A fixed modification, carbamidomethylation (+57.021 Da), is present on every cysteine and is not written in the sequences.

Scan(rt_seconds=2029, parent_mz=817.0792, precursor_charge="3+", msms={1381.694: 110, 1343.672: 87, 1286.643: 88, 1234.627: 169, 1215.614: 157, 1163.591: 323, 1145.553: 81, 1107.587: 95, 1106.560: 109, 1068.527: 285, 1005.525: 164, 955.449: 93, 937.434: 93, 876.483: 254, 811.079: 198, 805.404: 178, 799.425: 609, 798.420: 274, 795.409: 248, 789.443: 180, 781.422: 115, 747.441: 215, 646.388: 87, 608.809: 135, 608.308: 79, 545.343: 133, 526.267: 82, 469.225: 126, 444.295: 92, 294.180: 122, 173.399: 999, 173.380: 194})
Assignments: {"444.30": "y4+", "545.34": "y5+", "646.39": "y6+", "747.44": "y7+", "876.48": "y8+", "1005.53": "y9+", "1106.56": "y10+", "1163.59": "y11+", "1234.63": "y12+", "1381.69": "y13+", "955.45": "b8+", "1068.53": "b9+", "1215.61": "b10+", "608.31": "b10++", "1286.64": "b11+", "1343.67": "b12+", "608.81": "y12-H2O++", "937.43": "b8-H2O+", "469.23": "b8-H2O++", "811.08": "precursor-H2O+++"}
Likeliest peptide: ERPEQVESIFAGTEETTTGVIR
Posterior probability: 0.99
Other candidates: n/a
Modified residues: none; Theoretical neutral mass: 2448.2132 Da; Precursor error: +1.0 ppm; Share of listed intensity explained: 49%; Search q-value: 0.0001; Protein: Adenosylhomocysteinase (ahcY, A0A0D8FXT6); Position in protein: 136-157; Species: Ferrimicrobium acidiphilum

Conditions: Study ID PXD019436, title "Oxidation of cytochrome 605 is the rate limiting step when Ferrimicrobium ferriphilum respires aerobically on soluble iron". Origin (species): Ferrimicrobium acidiphilum DSM 19497. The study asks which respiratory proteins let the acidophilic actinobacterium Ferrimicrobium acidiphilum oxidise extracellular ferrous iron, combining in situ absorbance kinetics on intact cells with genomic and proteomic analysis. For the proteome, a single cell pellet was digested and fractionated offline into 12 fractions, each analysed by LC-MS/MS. The sample was digested using trypsin. The instrument was Orbitrap Fusion, and the fragmentation method was HCD.